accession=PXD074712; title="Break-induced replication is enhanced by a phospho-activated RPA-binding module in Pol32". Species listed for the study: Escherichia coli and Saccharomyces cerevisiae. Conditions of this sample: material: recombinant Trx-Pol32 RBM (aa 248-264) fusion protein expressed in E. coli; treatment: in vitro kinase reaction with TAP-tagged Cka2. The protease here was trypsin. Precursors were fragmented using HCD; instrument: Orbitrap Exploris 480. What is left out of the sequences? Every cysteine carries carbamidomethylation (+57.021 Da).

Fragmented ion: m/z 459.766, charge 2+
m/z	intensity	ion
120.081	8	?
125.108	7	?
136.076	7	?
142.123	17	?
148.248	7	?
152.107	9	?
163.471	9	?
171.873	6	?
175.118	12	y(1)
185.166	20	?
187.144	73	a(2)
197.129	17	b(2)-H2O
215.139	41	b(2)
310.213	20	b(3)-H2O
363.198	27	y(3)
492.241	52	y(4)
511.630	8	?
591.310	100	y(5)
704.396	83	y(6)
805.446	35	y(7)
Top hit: LTIVESTR - secure
PTMs: none
Chemical formula: C39H71N11O14
Calculated monoisotopic mass: 917.5182 Da
Matched intensity: 82%
From protein: Uncharacterized protein YqiB (yqiB, P0ADU9)
Residues: 47-54
Taxon: Escherichia coli
Measured neutral mass: 917.517 Da